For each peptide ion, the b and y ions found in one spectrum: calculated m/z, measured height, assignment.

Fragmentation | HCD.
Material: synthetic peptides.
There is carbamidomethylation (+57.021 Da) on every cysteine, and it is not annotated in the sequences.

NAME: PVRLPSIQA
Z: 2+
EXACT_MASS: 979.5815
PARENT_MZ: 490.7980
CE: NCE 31
218.114 -- 19 = y2+
325.703 -- 22 = b6++
353.230 -- 9 = b3+
382.245 -- 10 = b7++
446.274 -- 13 = b8++
466.314 -- 11 = b4+
563.366 -- 3 = b5+
650.398 -- 76 = b6+
763.482 -- 100 = b7+
784.468 -- 8 = y7+
$$$$

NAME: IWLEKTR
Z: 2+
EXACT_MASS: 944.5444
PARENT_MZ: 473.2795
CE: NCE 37
175.119 -- 17 = y1+
276.167 -- 6 = y2+
300.171 -- 16 = b2+
323.698 -- 2 = y5++
404.262 -- 21 = y3+
416.737 -- 7 = y6++
533.304 -- 39 = y4+
646.388 -- 100 = y5+
832.468 -- 33 = y6+
$$$$

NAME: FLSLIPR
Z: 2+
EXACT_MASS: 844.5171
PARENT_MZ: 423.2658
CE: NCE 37
175.119 -- 14 = y1+
261.160 -- 7 = b2+
272.172 -- 32 = y2+
348.192 -- 1 = b3+
385.256 -- 10 = y3+
498.340 -- 14 = y4+
585.372 -- 100 = y5+
698.456 -- 13 = y6+
$$$$